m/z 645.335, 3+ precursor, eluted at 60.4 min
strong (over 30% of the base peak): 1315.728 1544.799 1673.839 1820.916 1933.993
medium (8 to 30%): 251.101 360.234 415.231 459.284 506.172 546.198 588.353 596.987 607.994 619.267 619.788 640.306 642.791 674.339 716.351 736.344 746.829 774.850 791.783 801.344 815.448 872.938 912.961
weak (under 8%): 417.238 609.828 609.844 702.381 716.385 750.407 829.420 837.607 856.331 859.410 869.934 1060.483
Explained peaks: 459.284 -> y5; 702.381 -> y7 +DQ; 815.448 -> y8 +L; 609.844 -> y11 2+ +FAK[+57.0215]; 1315.728 -> y12 +P; 1544.799 -> y14 +ND; 1673.839 -> y15 +E; 1820.916 -> y16 +F; 619.267 -> b5; 674.339 -> b11 2+; 1933.993 -> precursor
Peptide call: IFENDPFAK[+57.0215]LDQVGVGK, probability 0.70

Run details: Protease used: trypsin.